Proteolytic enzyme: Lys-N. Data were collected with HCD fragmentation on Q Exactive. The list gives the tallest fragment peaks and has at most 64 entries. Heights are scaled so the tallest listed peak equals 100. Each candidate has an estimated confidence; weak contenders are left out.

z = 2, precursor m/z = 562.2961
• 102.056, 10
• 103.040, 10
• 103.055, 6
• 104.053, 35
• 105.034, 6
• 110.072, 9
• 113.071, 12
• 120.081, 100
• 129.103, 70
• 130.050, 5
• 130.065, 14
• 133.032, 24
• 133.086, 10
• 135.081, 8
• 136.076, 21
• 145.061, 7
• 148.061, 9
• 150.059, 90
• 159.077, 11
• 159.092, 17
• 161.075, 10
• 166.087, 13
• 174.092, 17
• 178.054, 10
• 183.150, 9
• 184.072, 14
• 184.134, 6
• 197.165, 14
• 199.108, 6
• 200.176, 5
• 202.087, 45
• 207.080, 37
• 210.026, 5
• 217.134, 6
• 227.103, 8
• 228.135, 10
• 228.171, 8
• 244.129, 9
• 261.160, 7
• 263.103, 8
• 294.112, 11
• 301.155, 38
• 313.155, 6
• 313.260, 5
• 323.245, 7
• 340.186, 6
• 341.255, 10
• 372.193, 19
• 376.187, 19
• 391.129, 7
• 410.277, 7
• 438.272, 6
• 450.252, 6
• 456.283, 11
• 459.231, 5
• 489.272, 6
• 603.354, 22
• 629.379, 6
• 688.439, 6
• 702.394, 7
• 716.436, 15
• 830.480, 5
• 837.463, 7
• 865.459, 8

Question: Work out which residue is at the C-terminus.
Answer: Methionine, written M.

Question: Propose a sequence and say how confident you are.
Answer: KVLDFLNSGM
How sure: almost certain

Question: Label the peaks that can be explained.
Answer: M immonium = 104.053 | F immonium = 120.081 | y1 = 150.059 | a2 = 200.176 | y2 = 207.080 | b2 = 228.171 | y3 = 294.112 | a3 = 313.260 | b3-H2O = 323.245 | b3 = 341.255 | internal LDF = 376.187 | y4-NH3 = 391.129 | b4-H2O = 438.272 | b8-H2O++ = 450.252 | b4 = 456.283 | internal LDFL = 489.272 | b5 = 603.354 | a6 = 688.439 | b6 = 716.436 | b7 = 830.480

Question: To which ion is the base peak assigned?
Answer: m/z 120.081 represents F immonium, namely the immonium ion of phenylalanine.

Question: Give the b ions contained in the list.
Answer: b2, b3, b4, b5, b6 and b7.

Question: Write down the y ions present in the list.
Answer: y1, y2 and y3.